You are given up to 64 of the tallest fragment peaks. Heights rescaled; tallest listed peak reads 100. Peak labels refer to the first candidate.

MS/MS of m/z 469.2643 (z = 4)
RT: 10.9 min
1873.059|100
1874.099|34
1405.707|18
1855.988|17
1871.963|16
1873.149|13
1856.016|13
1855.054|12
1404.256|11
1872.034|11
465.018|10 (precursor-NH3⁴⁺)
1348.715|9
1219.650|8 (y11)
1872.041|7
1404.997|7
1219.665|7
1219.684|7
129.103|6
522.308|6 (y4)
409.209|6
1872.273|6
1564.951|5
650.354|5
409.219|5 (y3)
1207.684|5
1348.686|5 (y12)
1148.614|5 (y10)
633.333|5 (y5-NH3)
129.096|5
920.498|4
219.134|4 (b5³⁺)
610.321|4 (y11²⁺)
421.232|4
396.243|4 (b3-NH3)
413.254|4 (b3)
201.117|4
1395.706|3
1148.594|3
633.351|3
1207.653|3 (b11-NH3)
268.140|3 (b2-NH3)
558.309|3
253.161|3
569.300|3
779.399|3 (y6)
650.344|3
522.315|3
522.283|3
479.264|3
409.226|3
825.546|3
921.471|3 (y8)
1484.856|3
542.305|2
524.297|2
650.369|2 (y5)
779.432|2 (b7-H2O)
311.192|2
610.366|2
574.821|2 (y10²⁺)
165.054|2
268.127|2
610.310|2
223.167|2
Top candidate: QRKLEAARAAEQLRAY, 99%
Modifications: none; Chemical formula: C80H136N28O24; Monoisotopic mass: 1873.0282 Da; Error: -0.1 ppm; Matched intensity: 17%; Bonds covered: 9 of 15; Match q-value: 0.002; From protein: HLA class I histocompatibility antigen, C alpha chain (HLA-C, P10321); Protein positions: 168-183

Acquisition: The specimen is from Homo sapiens. Sample conditions: run type: fraction series; strain: IHW09013; material: HLA-homozygous B lymphoblastoid cells; medium: RPMI with 15% fetal bovine serum and sodium pyruvate; extract: HLA-DQ-bound peptides (SPVL3 antibody affinity eluate); fraction: RP-HPLC fraction 19. The peptides were analyzed without enzymatic digestion. The spectra were recorded on TripleTOF 5600.